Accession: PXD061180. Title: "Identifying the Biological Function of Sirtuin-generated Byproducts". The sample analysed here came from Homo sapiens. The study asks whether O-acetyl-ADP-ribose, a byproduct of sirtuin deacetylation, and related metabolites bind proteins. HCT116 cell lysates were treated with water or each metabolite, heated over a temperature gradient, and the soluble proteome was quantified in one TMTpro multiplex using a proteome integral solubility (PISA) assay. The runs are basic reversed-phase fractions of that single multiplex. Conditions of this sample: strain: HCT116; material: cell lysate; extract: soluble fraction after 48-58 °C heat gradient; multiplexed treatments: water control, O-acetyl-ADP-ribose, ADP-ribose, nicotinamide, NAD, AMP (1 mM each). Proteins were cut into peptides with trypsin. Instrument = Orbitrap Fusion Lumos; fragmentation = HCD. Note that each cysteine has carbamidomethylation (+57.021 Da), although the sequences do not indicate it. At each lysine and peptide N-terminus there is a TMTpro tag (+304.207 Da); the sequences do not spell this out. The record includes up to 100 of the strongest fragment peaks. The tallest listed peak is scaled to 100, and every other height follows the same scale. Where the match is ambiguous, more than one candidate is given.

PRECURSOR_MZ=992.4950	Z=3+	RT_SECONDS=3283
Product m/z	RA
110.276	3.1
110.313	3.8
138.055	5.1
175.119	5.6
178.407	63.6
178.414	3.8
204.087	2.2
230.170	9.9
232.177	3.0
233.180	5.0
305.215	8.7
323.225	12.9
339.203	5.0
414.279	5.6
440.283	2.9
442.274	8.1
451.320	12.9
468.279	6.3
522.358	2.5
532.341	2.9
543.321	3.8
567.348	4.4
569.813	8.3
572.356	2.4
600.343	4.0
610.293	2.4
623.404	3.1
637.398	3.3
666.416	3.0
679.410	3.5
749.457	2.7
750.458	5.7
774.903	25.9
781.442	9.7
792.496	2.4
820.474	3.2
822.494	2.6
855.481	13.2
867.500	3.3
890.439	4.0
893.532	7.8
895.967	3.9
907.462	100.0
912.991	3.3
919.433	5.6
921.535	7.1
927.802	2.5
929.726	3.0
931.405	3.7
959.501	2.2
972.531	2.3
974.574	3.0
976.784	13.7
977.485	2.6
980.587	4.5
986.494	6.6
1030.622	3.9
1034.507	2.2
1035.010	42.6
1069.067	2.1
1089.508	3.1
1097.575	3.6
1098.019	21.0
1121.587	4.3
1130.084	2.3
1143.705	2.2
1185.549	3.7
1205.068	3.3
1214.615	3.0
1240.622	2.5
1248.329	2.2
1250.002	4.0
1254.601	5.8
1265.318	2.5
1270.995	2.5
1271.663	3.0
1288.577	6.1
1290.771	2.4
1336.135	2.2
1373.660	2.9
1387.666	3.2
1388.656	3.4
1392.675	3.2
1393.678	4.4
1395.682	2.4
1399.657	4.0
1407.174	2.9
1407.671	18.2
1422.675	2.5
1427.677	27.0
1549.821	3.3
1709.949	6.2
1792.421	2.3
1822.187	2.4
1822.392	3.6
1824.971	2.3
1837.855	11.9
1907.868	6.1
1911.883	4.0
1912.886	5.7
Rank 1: YVVDNSRPPTDLEYDPLSNYSAR
Estimated probability: 0.99
PTMs: only the fixed ones | Molecular formula: C125[13C]7H200N32[15N]2O44 | Intensity explained: 46% | Bond coverage: 11 of 22 | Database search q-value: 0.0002 | Species: Homo sapiens | Precursor neutral mass: 2974.463 Da | Stretches of unproven order: N5-R7, P8-D11, L12-E13, Y14-D15, P16-S18, Y20-A22
Annotated peaks: 175.119 [y1] | 305.215 [intact tag] | 440.283 [a1] | 468.279 [b1] | 567.348 [b2] | 569.813 [b7^2] | 610.293 [y5] | 666.416 [b3] | 774.903 [b11^2] | 781.442 [b4] | 890.439 [y8-NH3] | 895.967 [b13^2] | 907.462 [y8] | 919.433 [y16^2] | 986.494 [prec-H2O^3] | 1035.010 [b15^2] | 1089.508 [y19-NH3^2] | 1098.019 [y19^2] | 1121.587 [b7-NH3] | 1185.549 [y10] | 1205.068 [y21^2] | 1240.622 [b19^2] | 1254.601 [y22^2] | 1392.675 [b22-NH3^2] | 1427.677 [y12] | 1837.855 [y16]